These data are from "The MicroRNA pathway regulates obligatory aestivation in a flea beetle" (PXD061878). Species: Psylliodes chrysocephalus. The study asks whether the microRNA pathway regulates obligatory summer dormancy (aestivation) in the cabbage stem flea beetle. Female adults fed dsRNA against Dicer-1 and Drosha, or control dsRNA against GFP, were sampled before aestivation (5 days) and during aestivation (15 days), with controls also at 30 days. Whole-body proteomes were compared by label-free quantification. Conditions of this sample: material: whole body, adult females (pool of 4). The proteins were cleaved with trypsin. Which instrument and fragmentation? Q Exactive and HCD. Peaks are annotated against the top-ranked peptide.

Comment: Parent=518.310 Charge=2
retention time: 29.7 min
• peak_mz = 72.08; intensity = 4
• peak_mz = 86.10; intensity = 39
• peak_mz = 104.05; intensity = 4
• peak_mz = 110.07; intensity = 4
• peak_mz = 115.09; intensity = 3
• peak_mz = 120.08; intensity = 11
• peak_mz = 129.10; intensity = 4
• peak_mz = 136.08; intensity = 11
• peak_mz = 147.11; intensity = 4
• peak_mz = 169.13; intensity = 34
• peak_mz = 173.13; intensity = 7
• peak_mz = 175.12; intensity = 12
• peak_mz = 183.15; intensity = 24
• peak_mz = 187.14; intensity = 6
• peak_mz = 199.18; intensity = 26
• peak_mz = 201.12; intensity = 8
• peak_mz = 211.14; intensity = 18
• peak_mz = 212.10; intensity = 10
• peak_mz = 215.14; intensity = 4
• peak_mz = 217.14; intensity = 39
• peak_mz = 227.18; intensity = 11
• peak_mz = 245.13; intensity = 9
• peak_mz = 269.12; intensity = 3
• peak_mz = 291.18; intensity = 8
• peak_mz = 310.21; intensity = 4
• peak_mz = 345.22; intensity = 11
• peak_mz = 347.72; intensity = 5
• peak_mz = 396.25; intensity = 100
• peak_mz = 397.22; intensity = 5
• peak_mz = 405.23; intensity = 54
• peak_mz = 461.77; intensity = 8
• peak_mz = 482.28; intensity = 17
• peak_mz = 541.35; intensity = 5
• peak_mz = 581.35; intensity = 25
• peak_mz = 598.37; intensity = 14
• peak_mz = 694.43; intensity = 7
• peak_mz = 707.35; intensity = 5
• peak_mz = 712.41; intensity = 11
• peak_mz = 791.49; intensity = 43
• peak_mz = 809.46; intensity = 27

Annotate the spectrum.
175.12 -> y1 +R, 345.22 -> y3 +GL, 482.28 -> y4 +H, 581.35 -> y5 +V, 291.18 -> y5++, 694.43 -> y6 +I, 347.72 -> y6++, 791.49 -> y7 +P, 396.25 -> y7++, 461.77 -> y8++ +M, 245.13 -> b2 +LM, 217.14 -> a2, 183.15 -> internal PI-CO, 211.14 -> internal PI, 310.21 -> internal PIV, 72.08 -> imm(V), 86.10 -> imm(L/I), 104.05 -> imm(M), 110.07 -> imm(H)

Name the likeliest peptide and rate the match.
LMPIVHGLR
Assignment confidence: high

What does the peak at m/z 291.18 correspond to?
The peak at m/z 291.18 comes from y5++, that is, the last 5 residues (VHGLR), charge 2+.

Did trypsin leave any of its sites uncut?
There are none.

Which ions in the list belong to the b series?
b2.

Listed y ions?
y1, y3, y4, y5, y6, y7 and y8.